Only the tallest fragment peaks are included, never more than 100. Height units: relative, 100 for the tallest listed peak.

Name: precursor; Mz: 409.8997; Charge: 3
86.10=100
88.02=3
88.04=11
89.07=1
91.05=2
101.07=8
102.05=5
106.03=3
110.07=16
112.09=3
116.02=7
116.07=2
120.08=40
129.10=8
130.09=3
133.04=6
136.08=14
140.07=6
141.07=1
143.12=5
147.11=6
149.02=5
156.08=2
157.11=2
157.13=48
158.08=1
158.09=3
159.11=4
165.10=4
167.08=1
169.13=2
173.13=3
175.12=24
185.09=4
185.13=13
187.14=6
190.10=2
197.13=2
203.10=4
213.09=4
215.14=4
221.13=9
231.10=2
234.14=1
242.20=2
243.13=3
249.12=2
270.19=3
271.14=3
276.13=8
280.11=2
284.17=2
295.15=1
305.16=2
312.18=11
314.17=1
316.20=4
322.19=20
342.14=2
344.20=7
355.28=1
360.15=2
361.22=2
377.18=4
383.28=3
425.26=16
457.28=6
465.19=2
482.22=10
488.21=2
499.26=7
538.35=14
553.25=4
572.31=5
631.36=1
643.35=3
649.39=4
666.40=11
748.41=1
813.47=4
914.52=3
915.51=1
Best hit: ALETFQIIHR
P(correct): 99%
Modifications: none; Chemical formula: C56H90N16O15; Calculated mass: 1226.6772 Da; Protein: Cell division protein FtsA (ftsA, A0AAE7TR08); Residues: 330-339; Species: Helicobacter pylori; Neutral mass: 1226.677 Da; Residues the ladder does not order: A1-L2
Annotation:
86.10	L/I immonium
101.07	Q immonium
102.05	E immonium
110.07	H immonium
112.09	R-NH3 immonium
120.08	F immonium
157.11	y1-H2O
157.13	a2
158.09	y1-NH3
175.12	y1
185.13	b2
203.10	internal ET-CO
213.09	internal ET-H2O
215.14	internal LE-CO
221.13	internal TF-CO
231.10	internal ET
243.13	internal LE
249.12	internal TF
276.13	internal FQ
295.15	y2-NH3
312.18	y2
314.17	b3
377.18	internal TFQ
425.26	y3
538.35	y4
666.40	y5
813.47	y6
914.52	y7

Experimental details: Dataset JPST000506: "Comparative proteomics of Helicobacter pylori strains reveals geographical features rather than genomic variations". Conditions of this sample: organism: Helicobacter pylori. Protease used: trypsin.